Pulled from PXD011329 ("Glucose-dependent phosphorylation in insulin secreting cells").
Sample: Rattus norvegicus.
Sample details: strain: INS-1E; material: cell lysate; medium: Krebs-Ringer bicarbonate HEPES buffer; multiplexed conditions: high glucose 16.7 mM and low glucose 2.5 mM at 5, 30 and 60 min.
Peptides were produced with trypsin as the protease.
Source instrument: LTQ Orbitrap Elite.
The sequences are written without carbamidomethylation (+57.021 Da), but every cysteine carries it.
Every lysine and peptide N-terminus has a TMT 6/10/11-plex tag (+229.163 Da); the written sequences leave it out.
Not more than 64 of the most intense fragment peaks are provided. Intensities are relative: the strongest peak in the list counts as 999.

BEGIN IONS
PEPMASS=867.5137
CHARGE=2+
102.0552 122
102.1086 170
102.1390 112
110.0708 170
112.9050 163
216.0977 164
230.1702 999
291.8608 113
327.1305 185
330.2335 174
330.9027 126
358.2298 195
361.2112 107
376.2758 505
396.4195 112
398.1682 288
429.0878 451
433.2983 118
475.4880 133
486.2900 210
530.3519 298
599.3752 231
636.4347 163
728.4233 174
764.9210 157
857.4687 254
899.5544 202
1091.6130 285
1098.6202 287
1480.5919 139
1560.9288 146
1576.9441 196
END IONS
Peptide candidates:
1. QQLEELQLFK, 99%
Modifications: only the fixed ones | Chemical formula: C74[13C]8H134N16[15N]2O22 | Error: -0.0 ppm | Explained intensity: 46% | Backbone bonds with an ion: 7 of 9 | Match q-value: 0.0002 | Protein: Pseudouridylate synthase 7 homolog (Pus7, A0A8I5ZQ13) | Protein positions: 176-185 | Residues the ladder does not order: L6-Q7, L8-F9
Fragment matches: {"immonium E": 102.0552, "cleaved tag": 230.1702, "a1": 330.2335, "b1": 358.2298, "y1": 376.2758, "b2": 486.2900, "b3": 599.3752, "y3": 636.4347, "b4": 728.4233, "b5": 857.4687, "b7": 1098.6202}